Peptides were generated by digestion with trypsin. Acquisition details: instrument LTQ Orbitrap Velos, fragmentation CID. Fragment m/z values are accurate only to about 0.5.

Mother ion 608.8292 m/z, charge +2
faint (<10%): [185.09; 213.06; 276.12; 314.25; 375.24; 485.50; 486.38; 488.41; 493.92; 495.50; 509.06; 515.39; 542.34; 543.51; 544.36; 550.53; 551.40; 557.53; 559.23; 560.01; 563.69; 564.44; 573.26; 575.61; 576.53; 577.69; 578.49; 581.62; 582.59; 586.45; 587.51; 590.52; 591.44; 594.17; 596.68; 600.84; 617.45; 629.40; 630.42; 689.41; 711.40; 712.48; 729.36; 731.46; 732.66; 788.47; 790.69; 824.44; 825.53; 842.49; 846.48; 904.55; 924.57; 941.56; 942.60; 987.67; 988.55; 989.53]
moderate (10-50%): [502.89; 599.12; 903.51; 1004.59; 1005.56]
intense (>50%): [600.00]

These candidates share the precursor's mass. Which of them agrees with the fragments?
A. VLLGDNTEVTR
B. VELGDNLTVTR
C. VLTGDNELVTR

C, which is VLTGDNELVTR.

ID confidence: very strong
Peak labels: y2 276.12 | y3 375.24 | y4 488.41 | y5 617.45 | y6 731.46 | y7 846.48 | y8 903.51 | y9 1004.59 | y9(2+) 502.89 | b2 213.06 | b3 314.25 | b9 941.56 | y9-H2O(2+) 493.92 | a2 185.09 | precursor-H2O(2+) 600.00 | y8 13C 904.55 | b9 13C 942.60 | y9 13C 1005.56